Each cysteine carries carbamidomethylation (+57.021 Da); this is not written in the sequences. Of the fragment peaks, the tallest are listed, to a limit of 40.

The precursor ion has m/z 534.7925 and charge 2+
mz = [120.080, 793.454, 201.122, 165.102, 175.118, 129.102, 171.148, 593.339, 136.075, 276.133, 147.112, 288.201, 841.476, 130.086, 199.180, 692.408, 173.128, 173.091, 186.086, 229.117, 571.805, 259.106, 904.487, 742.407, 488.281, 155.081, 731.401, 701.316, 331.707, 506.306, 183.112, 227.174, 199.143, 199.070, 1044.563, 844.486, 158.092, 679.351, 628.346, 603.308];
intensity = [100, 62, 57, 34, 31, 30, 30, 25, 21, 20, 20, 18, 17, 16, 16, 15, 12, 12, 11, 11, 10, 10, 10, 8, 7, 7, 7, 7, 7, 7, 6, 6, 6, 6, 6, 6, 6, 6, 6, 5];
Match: FQTVSALFR
Posterior probability: 99%
Modified residues: none | Calculated mass: 1067.5764 Da | Mass error: -5.5 ppm | Share of listed intensity explained: 52% | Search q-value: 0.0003 | Observed mass: 1067.570 Da | Termini: one end was not made by the enzyme
Peak identities: [(175.12, "y1"), (506.31, "y4"), (593.34, "y5"), (692.41, "y6"), (793.45, "y7"), (276.13, "b2"), (158.09, "y1-17"), (904.49, "y8-17"), (259.11, "b2-17"), (173.13, "int TV-28"), (183.11, "int TV-18"), (201.12, "int TV"), (120.08, "F immonium")]

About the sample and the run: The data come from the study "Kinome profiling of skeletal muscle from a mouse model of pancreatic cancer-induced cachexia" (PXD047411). Biological source: Mus musculus. The study examines how pancreatic cancer-induced cachexia changes the active kinome of skeletal muscle. Mice received orthotopic pancreatic cancer cells or a sham surgery. Quadriceps muscle was collected when tumour-bearing mice showed cachexia and was profiled by kinase inhibitor bead enrichment and LC-MS/MS. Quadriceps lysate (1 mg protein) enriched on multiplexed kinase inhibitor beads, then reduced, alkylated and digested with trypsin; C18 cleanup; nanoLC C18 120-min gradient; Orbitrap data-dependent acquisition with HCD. Sample conditions: strain: C57BL/6J; material: quadriceps muscle; extract: multiplexed kinase inhibitor bead enrichment. Enzyme: trypsin. For these measurements the instrument was Q Exactive HF and fragmentation was done by HCD.